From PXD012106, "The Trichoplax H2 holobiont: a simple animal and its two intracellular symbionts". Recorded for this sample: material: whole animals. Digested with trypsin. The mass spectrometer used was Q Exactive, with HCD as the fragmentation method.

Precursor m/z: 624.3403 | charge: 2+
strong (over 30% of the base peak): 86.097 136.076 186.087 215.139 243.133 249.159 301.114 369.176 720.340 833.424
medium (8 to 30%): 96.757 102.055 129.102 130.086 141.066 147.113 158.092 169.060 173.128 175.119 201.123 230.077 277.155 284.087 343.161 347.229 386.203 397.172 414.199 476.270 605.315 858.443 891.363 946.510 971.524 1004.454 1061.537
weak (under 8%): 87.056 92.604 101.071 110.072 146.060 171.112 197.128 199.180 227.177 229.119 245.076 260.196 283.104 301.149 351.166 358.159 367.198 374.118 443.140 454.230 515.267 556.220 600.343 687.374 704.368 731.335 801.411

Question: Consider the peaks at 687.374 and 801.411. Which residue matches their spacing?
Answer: The interval measures 114.037 and matches asparagine (N), residue mass 114.043.

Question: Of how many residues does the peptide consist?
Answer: 11 residues in total.

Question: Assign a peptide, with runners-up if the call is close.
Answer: YILGNSPNTIR [99%]

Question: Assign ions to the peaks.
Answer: 86.097 = imm L/I, 249.159 = a2, 136.076 = imm Y, 971.524 = y9, 858.443 = y8, 277.155 = b2, 158.092 = y1-NH3, 175.119 = y1, 600.343 = y5, 801.411 = y7, 87.056 = imm N, 687.374 = y6
Probably co-isolated: ANDLIDEESIK (2+), giving 147.113 = y1, 186.087 = b2, 260.196 = y2, 301.114 = b3, 347.229 = y3, 414.199 = b4, 476.270 = y4, 605.315 = y5, 720.340 = y6, 833.424 = y7, 946.510 = y8, 1061.537 = y9